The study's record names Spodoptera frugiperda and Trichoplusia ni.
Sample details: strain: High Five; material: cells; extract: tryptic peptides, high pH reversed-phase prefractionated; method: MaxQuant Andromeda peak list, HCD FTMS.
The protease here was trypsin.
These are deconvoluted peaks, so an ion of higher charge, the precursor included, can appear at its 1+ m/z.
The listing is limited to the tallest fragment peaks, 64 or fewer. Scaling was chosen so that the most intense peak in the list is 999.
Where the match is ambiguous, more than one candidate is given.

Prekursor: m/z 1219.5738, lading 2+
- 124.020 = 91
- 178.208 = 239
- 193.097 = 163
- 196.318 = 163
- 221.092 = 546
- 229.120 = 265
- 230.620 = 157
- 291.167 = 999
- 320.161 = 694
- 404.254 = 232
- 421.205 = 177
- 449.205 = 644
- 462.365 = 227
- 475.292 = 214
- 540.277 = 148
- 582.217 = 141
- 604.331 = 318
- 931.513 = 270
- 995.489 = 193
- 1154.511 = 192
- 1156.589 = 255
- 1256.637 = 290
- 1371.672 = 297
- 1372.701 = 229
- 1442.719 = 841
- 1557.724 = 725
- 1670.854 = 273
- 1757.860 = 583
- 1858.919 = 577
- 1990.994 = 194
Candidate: GYVEMTSIDADTSHDIVEAISGK [secure]
Molecular formula: C103H164N26O40S
Error: +0.5 ppm
Explained intensity: 79%
Backbone bonds with an ion: 15 of 22
Organism: Trichoplusia ni
Precursor neutral mass: 2437.133 Da
Fragment matches:
- 124.020 = 91 none
- 178.208 = 239 none
- 193.097 = 163 a2
- 196.318 = 163 none
- 221.092 = 546 b2
- 229.120 = 265 internal VE
- 230.620 = 157 none
- 291.167 = 999 y3
- 320.161 = 694 b3
- 404.254 = 232 y4
- 421.205 = 177 none
- 449.205 = 644 b4
- 462.365 = 227 none
- 475.292 = 214 y5
- 540.277 = 148 none
- 582.217 = 141 none
- 604.331 = 318 y6
- 931.513 = 270 y9
- 995.489 = 193 y19(2+)
- 1154.511 = 192 none
- 1156.589 = 255 none
- 1256.637 = 290 y12
- 1371.672 = 297 y13
- 1372.701 = 229 none
- 1442.719 = 841 y14
- 1557.724 = 725 y15
- 1670.854 = 273 y16
- 1757.860 = 583 y17
- 1858.919 = 577 y18
- 1990.994 = 194 none